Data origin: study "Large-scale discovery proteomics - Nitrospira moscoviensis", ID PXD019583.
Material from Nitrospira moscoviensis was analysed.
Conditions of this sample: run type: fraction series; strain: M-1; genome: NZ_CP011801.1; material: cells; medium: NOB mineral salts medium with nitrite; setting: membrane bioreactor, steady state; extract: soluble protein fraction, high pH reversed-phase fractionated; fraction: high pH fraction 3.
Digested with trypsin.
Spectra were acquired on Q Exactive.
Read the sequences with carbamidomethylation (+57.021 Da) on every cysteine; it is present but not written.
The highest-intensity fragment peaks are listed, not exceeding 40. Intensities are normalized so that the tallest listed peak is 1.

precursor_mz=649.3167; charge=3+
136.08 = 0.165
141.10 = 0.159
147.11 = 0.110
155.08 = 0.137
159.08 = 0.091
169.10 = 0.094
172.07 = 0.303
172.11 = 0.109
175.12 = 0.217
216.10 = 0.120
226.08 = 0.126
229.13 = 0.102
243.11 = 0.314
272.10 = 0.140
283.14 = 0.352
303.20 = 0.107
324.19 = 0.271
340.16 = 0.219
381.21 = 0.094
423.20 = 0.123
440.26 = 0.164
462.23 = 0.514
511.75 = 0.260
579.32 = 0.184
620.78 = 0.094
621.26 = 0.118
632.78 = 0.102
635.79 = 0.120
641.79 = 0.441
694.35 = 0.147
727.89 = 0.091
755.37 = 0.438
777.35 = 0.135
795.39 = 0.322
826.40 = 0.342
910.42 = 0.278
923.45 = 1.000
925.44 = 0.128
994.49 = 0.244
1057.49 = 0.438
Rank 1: [Gln->pyro-Glu]-QVLGPGQGTMAPAGEEHGVK, very likely
Modified residues: cyclisation to pyroglutamate on the N-terminus | Monoisotopic mass: 1944.9364 Da | Precursor mass error: -4.2 ppm | Matched intensity: 46% | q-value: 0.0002 | Protein match: Cupin type-2 domain-containing protein (NITMOv2_3236, A0A0K2GFA1) | Residues: 69-88 | Taxon: Nitrospira moscoviensis | Observed mass: 1944.928 Da
Fragment matches: y1 (147.11) | int. PGQ (283.14) | y3 (303.20) | b3 (324.19) | int. GPGQ (340.16) | b4 (381.21) | int. EHGV (423.20) | y4 (440.26) | y9++ (462.23) | int. PAGEEH (621.26) | y7 (755.37) | y8 (826.40) | y9 (923.45) | y10 (994.49)
Likely interfering peptide: NGAFDTDLYQR (2+), giving b2 (172.07) | y1 (175.12) | b3 (243.11) | y4 (579.32) | y5 (694.35) | y6 (795.39) | y7 (910.42) | y8 (1057.49)